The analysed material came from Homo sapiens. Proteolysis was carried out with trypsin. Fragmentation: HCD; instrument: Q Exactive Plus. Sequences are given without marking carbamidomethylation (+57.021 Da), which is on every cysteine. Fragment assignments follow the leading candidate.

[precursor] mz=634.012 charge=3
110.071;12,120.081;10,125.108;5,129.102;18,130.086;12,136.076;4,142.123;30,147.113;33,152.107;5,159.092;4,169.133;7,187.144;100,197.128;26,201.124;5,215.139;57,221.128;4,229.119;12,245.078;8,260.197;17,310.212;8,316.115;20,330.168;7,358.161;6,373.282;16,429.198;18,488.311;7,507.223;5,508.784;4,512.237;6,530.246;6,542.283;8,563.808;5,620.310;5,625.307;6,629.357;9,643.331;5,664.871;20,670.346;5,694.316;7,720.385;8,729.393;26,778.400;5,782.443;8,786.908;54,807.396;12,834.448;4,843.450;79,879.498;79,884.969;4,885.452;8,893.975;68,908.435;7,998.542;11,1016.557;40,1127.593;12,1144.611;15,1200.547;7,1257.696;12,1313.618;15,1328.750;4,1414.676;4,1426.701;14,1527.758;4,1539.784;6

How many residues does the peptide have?
Peptide length = 16 residues.

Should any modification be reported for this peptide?
No.

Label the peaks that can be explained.
187.144,y3 2+
843.450,y14 2+
879.498,y7
893.975,y15 2+
215.139,b2
786.908,y13 2+
1016.557,y8
147.113,y1
197.128,b2-H2O
729.393,y12 2+
316.115,internal-DEA
664.871,y11 2+
129.102,y1-H2O
429.198,internal-LDEA
260.197,y2
373.282,y3
1144.611,y9
130.086,y1-NH3
1127.593,y9-NH3
229.119,internal-LD
110.071,immonium H
1257.696,y10
998.542,y8-H2O
120.081,immonium F
629.357,y10 2+
885.452,y15-NH3 2+
310.212,b3-H2O
720.385,y12-H2O 2+
245.078,internal-DE
782.443,y6
330.168,internal-TLD
488.311,y4
358.161,internal-LDE
778.400,y13-NH3 2+
643.331,b6
620.310,internal-PFFDL
507.223,internal-PFFD
201.124,internal-LD-CO
563.808,y9-H2O 2+
834.448,y14-H2O 2+
884.969,y15-H2O 2+
508.784,y8 2+
1527.758,b13

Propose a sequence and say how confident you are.
ITLDEALQHPFFDLLK
Confidence: 0.99

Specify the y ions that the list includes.
y1, y2, y3, y4, y6, y7, y8, y9, y10, y11, y12, y13, y14 and y15.

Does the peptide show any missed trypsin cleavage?
No, none.

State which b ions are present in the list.
b2, b6 and b13.